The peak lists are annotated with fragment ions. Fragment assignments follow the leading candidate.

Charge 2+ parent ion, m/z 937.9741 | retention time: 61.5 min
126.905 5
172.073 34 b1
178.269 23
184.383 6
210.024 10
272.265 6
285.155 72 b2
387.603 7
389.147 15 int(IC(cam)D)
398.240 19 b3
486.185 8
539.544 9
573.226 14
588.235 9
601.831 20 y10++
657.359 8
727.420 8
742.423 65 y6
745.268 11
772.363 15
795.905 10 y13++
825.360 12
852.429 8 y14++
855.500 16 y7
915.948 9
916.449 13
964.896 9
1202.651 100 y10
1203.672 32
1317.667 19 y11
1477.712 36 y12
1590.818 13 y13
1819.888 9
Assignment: (carb)-QLIC(cam)DPSYIPDRVQK 0.90
Mods: carbamylation on the N-terminus and carbamidomethylation on C4
Monoisotopic mass: 1873.9356 Da
Precursor error: -1.1 ppm
Cleavages seen: 7 of 14
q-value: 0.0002
Organism: Mus musculus
Residues whose order the peaks leave open: P6-Y8, P10-K15

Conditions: organism=Mus musculus. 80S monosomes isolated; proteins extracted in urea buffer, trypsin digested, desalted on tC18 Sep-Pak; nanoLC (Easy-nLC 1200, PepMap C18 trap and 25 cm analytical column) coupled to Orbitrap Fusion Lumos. Recorded for this sample: material: brain; time: adult; extract: 80S ribosome (monosome) proteins. Proteins were subjected to digestion with trypsin. Peptides were fragmented with HCD and the spectra were recorded on Orbitrap Fusion Lumos.